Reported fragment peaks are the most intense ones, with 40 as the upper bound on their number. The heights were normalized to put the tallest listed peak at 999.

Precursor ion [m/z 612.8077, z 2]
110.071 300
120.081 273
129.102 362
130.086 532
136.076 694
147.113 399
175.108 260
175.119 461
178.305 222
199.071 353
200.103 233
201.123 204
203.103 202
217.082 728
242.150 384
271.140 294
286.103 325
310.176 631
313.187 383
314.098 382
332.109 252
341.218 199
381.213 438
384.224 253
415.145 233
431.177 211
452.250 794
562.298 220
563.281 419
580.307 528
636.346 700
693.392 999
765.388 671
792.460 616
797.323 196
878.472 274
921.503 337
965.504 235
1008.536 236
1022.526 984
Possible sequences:
  TTGSLEGQLYR [highly likely, 90%]
Modified residues: none | Molecular formula: C52H85N15O19 | Calculated monoisotopic mass: 1223.6146 Da | Precursor error: -11.2 ppm | Intensity explained: 27% | Bond coverage: 6 of 10 | Observed mass: 1223.601 Da | Peptide ends: one end was not made by the enzyme | Residues whose order the peaks leave open: G7-Y10
Peak annotations:
110.071 300 ?
120.081 273 ?
129.102 362 ?
130.086 532 ?
136.076 694 immonium Y
147.113 399 ?
175.108 260 a2+
175.119 461 y1+
178.305 222 ?
199.071 353 ?
200.103 233 ?
201.123 204 ?
203.103 202 b2+
217.082 728 ?
242.150 384 ?
271.140 294 ?
286.103 325 ?
310.176 631 ?
313.187 383 ?
314.098 382 ?
332.109 252 ?
341.218 199 ?
381.213 438 ?
384.224 253 ?
415.145 233 ?
431.177 211 ?
452.250 794 ?
562.298 220 ?
563.281 419 ?
580.307 528 ?
636.346 700 y5+
693.392 999 ?
765.388 671 y6+
792.460 616 ?
797.323 196 ?
878.472 274 y7+
921.503 337 ?
965.504 235 y8+
1008.536 236 ?
1022.526 984 y9+

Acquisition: The sample was sourced from Scylla paramamosain. Gill proteins extracted with 8 M urea and sonication, cleaned up, separated by SDS-PAGE in five fractions, in-gel trypsin digestion, fractions pooled; C18 nanoLC with 194 min gradient on Orbitrap Fusion Lumos, DDA HCD; MaxQuant LFQ. Digestion of the proteins employed trypsin. Instrument: Orbitrap Fusion Lumos; fragmentation: HCD.